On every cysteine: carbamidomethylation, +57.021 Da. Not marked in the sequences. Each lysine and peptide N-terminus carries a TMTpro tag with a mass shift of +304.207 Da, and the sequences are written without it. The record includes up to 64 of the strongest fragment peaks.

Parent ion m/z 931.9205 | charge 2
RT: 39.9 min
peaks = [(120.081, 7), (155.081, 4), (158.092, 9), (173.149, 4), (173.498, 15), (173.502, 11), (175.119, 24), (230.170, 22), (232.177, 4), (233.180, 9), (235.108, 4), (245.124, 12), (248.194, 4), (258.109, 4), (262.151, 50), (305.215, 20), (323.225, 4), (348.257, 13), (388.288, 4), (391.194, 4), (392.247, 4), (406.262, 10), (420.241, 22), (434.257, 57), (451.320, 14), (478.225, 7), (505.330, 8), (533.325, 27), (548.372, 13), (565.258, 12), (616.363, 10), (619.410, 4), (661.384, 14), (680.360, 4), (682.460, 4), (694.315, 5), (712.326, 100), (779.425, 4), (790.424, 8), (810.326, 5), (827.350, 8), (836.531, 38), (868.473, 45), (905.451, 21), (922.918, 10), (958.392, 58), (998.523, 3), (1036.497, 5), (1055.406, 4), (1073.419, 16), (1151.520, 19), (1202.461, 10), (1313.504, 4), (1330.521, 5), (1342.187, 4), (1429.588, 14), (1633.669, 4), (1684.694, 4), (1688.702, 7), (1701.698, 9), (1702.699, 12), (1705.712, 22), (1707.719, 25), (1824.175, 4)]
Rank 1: EVQEDMDFSSESR (very strong)
Mods: only the fixed ones | Precursor mass error: -3.2 ppm | Matched intensity: 62% | Bond coverage: 12 of 12 | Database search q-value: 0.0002 | Organism: Rattus norvegicus | Order not shown by the fragments: none
Interpreted peaks:
  120.081 immonium F
  158.092 y1-NH3
  175.119 y1
  235.108 internal FS
  245.124 y2-NH3
  258.109 internal QE
  262.151 y2
  305.215 tag ion
  391.194 y3
  406.262 a1
  434.257 b1
  478.225 y4
  505.330 a2
  533.325 b2
  565.258 y5
  661.384 b3
  694.315 y6-H2O
  712.326 y6
  790.424 b4
  810.326 y7-NH3
  827.350 y7
  905.451 b5
  922.918 p-H2O^2
  958.392 y8
  1036.497 b6
  1055.406 y9-H2O
  1073.419 y9
  1151.520 b7
  1202.461 y10
  1313.504 y11-NH3
  1330.521 y11
  1429.588 y12

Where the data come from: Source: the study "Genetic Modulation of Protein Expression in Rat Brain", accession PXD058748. The material is from Rattus norvegicus. Sample details: material: whole brain. The protease used was trypsin. MS instrument: Orbitrap Fusion | fragmentation: HCD.